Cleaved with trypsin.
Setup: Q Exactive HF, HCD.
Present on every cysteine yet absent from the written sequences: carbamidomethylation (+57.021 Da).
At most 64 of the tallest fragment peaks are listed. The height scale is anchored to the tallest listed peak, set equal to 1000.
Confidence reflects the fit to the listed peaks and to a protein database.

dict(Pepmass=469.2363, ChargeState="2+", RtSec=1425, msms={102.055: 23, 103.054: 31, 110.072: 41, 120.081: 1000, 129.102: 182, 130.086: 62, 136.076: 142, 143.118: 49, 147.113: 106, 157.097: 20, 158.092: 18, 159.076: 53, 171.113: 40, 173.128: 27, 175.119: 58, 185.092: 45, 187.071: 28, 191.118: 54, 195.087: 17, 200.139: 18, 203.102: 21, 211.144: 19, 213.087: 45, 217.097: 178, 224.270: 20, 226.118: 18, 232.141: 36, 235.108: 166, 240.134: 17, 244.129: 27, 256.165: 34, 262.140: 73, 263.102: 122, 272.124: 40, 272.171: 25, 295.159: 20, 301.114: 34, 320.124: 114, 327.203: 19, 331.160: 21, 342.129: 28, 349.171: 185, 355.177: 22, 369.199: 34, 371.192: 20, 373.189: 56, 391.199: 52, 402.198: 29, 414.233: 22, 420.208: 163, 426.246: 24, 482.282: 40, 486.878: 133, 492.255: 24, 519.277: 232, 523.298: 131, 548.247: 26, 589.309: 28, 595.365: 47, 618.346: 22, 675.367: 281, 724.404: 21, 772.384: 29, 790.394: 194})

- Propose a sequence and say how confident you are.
  FDGVVASDK 0.99

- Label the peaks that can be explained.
  - y1, 147.113
- y2, 262.140
- y3, 349.171
- y4, 420.208
- y5, 519.277
- y6, 618.346
- y7, 675.367
- y8, 790.394
- b2, 263.102
- b3, 320.124
- y1-H2O, 129.102
- y1-NH3, 130.086
- y2-H2O, 244.129
- y3-H2O, 331.160
- y4-H2O, 402.198
- y8-H2O, 772.384
- a2, 235.108
- int VA-CO, 143.118
- int GV, 157.097
- int AS, 159.076
- int VA, 171.113
- int GVV, 256.165
- int DGV, 272.124
- int GVVA, 327.203
- int DGVV, 371.192
- imm. F, 120.081